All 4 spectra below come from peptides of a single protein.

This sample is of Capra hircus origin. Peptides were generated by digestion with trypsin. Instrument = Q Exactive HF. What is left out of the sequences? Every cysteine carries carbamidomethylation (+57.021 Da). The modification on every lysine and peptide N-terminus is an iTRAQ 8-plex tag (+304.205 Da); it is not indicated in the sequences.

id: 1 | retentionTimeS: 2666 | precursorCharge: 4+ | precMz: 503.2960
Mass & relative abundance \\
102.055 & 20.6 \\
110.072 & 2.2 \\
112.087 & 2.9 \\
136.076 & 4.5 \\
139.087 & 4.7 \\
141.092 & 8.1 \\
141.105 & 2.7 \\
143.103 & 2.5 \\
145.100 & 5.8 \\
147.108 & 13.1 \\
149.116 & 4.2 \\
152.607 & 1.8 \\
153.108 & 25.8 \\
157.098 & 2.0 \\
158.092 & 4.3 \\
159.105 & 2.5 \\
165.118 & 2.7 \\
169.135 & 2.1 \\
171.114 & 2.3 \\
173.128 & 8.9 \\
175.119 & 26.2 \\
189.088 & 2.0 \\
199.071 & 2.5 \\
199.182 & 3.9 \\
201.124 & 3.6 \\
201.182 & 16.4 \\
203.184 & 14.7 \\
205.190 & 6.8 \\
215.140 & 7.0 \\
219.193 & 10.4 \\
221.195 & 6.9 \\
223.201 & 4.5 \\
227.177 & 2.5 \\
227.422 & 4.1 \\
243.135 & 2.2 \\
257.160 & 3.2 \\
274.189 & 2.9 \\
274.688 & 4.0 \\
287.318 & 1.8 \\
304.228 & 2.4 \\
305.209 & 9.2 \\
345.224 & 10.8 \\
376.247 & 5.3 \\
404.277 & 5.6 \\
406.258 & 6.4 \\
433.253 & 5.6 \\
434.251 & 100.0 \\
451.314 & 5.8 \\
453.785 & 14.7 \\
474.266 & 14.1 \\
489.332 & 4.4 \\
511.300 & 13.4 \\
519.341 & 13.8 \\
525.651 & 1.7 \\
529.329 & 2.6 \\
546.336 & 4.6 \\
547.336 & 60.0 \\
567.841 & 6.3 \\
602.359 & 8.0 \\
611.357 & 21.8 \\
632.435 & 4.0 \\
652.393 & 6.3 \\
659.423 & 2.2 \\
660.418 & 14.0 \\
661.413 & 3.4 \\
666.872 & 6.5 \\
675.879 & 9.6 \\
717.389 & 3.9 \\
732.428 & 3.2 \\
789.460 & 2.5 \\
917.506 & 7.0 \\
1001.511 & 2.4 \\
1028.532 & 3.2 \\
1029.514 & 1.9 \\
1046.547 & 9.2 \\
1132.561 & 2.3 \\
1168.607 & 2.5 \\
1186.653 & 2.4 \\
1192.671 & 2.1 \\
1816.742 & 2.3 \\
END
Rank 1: ELLESLDKEAVR - almost certain
Annotated peaks: imm. E at 102.055 | imm. R-NH3 at 112.087 | y1-NH3 at 158.092 | int AV at 171.114 | int SL-CO at 173.128 | y1 at 175.119 | int LL-CO at 199.182 | int SL at 201.124 | int LE-CO at 215.140 | int LL at 227.177 | int LE at 243.135 | y2-NH3 at 257.160 | y2 at 274.189 | y3 at 345.224 | a1 at 406.258 | b1 at 434.251 | y5 2+ at 453.785 | y4 at 474.266 | y6 2+ at 511.300 | a2 at 519.341 | b2-H2O at 529.329 | b2 at 547.336 | y7 2+ at 567.841 | y8-H2O 2+ at 602.359 | y8 2+ at 611.357 | a3 at 632.435 | b3 at 660.418 | int LDK at 661.413 | y9-H2O 2+ at 666.872 | y9 2+ at 675.879 | y10 2+ at 732.428 | b4 at 789.460

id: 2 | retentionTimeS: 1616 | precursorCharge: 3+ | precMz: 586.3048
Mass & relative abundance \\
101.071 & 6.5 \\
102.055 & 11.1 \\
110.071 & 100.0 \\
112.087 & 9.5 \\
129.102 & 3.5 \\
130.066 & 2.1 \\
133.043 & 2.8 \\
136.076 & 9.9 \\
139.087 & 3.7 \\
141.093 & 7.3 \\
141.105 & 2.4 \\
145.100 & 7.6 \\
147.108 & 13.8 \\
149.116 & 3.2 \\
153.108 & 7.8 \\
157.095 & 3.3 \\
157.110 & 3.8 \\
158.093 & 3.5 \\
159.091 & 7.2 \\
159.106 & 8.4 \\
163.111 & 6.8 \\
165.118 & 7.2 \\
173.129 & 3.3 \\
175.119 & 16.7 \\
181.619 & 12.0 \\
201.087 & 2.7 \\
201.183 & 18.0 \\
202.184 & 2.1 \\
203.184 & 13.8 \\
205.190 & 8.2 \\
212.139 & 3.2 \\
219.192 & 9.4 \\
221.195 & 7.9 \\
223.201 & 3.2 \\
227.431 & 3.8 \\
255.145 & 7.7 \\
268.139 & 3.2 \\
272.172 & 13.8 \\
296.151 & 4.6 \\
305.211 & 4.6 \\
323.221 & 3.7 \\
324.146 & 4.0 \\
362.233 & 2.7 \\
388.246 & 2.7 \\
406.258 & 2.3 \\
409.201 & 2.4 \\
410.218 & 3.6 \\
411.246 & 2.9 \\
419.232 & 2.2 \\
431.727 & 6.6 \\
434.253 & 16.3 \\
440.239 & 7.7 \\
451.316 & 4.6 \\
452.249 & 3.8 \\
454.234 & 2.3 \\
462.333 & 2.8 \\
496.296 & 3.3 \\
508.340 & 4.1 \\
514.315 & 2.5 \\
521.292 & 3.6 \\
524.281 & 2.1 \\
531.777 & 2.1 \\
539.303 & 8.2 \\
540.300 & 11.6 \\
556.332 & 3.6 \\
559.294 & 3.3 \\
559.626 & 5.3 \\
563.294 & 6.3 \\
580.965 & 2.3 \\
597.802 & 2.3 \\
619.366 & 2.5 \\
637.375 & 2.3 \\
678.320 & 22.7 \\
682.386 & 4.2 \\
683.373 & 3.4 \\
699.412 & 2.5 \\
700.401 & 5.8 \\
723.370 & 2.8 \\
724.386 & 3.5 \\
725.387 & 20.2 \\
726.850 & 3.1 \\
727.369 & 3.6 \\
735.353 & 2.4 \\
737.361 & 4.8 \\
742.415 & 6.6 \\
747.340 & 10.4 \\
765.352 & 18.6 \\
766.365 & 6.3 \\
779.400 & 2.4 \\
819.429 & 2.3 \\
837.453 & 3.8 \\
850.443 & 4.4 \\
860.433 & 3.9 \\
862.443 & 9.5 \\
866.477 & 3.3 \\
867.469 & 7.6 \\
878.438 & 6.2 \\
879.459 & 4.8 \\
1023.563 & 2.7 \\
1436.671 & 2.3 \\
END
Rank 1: EEDSIHWQRPR - almost certain
Annotated peaks: imm. Q at 101.071 | imm. E at 102.055 | imm. H at 110.071 | imm. R-NH3 at 112.087 | y1-NH3 at 158.093 | imm. W at 159.091 | y1 at 175.119 | y2-NH3 at 255.145 | y2 at 272.172 | int HW-CO at 296.151 | tag ion at 305.211 | int HW at 324.146 | a1 at 406.258 | y3-NH3 at 411.246 | y6-NH3 2+ at 431.727 | b1 at 434.253 | y6 2+ at 440.239 | y8-NH3 2+ at 531.777 | y4-NH3 at 539.303 | y8 2+ at 540.300 | y4 at 556.332 | b2 at 563.294 | y9 2+ at 597.802 | b3 at 678.320 | y5-NH3 at 725.387 | a4 at 737.361 | y5 at 742.415 | b4-H2O at 747.340 | b4 at 765.352 | a5 at 850.443 | b5-H2O at 860.433 | y6-NH3 at 862.443 | b5 at 878.438 | y6 at 879.459

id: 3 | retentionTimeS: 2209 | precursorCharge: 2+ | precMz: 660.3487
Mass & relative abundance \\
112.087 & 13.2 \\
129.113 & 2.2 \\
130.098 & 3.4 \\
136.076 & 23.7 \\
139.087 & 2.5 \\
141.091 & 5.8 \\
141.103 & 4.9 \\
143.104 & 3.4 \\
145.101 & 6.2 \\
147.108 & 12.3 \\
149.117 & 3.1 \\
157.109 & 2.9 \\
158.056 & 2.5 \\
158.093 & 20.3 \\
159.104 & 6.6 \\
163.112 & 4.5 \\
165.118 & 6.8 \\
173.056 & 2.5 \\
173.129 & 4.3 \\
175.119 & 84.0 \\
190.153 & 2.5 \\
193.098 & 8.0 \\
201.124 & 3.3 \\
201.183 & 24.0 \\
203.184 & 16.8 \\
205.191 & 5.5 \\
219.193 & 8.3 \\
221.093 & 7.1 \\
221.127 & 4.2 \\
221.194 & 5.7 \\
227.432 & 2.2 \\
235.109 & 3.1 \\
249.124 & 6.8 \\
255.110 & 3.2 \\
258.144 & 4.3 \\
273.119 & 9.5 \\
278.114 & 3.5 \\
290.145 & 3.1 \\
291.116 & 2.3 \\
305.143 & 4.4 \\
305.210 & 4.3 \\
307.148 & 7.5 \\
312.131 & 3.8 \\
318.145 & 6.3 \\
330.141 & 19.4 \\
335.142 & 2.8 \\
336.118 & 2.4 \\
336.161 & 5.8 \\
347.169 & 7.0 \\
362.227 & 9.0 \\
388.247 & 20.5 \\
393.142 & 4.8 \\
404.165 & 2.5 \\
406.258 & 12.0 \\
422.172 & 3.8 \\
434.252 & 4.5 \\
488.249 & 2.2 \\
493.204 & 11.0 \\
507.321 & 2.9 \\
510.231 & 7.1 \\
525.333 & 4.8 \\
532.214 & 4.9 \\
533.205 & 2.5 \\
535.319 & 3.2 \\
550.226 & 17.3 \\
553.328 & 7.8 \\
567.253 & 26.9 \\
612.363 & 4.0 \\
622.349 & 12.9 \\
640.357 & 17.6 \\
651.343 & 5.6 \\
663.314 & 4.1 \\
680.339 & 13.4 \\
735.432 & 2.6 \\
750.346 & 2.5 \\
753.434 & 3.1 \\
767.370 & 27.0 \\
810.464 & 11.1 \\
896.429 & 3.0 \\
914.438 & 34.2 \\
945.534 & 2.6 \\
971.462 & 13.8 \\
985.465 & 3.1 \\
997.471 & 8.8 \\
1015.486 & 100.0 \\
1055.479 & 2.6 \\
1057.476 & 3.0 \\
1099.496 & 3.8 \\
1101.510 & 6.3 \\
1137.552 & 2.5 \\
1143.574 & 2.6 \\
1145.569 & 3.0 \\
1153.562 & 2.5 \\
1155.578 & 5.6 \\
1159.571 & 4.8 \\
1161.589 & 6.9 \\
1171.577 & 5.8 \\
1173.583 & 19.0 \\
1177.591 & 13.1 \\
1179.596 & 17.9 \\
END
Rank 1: TFSIGYGDR - almost certain
Annotated peaks: imm. R-NH3 at 112.087 | imm. R at 129.113 | imm. Y at 136.076 | y1-H2O at 157.109 | y1-NH3 at 158.093 | int GD at 173.056 | int SI-CO at 173.129 | y1 at 175.119 | int GY-CO at 193.098 | int SI at 201.124 | int GY at 221.093 | int FS at 235.109 | int SIG at 258.144 | y2-NH3 at 273.119 | int GYG at 278.114 | y2 at 290.145 | y3-NH3 at 330.141 | int YGD at 336.118 | y3 at 347.169 | int GYGD at 393.142 | b1 at 406.258 | y4-NH3 at 493.204 | y4 at 510.231 | a2 at 525.333 | b2-H2O at 535.319 | y5-NH3 at 550.226 | b2 at 553.328 | y5 at 567.253 | a3 at 612.363 | b3-H2O at 622.349 | b3 at 640.357 | precursor-H2O 2+ at 651.343 | y6-NH3 at 663.314 | y6 at 680.339 | b4-H2O at 735.432 | y7-NH3 at 750.346 | b4 at 753.434 | y7 at 767.370 | b5 at 810.464 | y8-H2O at 896.429 | y8 at 914.438 | b8 at 1145.569

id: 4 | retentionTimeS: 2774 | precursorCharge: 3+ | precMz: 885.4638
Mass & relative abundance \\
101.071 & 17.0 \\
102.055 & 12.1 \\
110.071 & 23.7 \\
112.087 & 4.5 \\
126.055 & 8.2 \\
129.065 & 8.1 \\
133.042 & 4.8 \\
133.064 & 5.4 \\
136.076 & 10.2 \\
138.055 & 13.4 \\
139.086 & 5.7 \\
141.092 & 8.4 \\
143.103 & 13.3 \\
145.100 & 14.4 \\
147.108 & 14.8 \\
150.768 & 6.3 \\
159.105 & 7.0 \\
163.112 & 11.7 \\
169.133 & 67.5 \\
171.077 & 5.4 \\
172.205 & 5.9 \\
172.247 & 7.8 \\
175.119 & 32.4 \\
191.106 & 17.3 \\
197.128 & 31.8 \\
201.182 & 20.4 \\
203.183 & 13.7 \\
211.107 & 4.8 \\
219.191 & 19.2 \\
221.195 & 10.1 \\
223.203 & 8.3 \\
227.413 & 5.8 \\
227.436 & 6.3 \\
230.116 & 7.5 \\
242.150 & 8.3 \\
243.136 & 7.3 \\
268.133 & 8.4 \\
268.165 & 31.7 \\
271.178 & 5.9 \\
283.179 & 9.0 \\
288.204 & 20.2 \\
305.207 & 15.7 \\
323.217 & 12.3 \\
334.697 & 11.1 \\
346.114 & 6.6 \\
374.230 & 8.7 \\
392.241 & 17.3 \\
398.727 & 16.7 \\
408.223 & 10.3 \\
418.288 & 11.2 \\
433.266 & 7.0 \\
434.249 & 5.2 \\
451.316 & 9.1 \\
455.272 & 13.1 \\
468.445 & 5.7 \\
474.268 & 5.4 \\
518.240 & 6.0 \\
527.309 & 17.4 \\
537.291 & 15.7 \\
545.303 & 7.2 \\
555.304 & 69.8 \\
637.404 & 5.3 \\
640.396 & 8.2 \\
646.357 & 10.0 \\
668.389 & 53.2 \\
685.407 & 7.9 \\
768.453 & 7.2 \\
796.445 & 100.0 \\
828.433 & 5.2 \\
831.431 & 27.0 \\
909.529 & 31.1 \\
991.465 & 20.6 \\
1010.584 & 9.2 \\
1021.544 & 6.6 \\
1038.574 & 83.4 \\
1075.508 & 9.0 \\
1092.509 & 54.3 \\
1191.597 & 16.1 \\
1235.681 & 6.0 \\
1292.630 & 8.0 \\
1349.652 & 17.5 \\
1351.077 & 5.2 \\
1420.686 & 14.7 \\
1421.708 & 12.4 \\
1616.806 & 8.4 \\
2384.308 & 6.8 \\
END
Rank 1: SYIQLEPVAGTVTCGQTQEIR - almost certain
Annotated peaks: imm. Q at 101.071 | imm. E at 102.055 | imm. R-NH3 at 112.087 | int AG at 129.065 | imm. C(cam) at 133.042 | imm. Y at 136.076 | int PV-CO at 169.133 | y1 at 175.119 | int PV at 197.128 | int QT at 230.116 | int IQ at 242.150 | int LE at 243.136 | int PVA at 268.165 | y2-NH3 at 271.178 | y2 at 288.204 | b1 at 392.241 | a2 at 527.309 | b2-H2O at 537.291 | y4 at 545.303 | b2 at 555.304 | a3 at 640.396 | y5 at 646.357 | b3 at 668.389 | a4 at 768.453 | b4 at 796.445 | y7 at 831.431 | b5 at 909.529 | y8 at 991.465 | a6 at 1010.584 | b6-NH3 at 1021.544 | b6 at 1038.574 | y9 at 1092.509 | y10 at 1191.597 | y11 at 1292.630 | y12 at 1349.652 | y13 at 1420.686 | y15 at 1616.806

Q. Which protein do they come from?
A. Uncharacterized protein (LOC102175560, A0A452ETX9).

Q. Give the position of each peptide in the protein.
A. SYIQLEPVAGTVTCGQTQEIR (454-474), TFSIGYGDR (624-632), ELLESLDKEAVR (1183-1194), EEDSIHWQRPR (1195-1205).

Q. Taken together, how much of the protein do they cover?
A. 4% of the sequence (53 out of 1491 residues).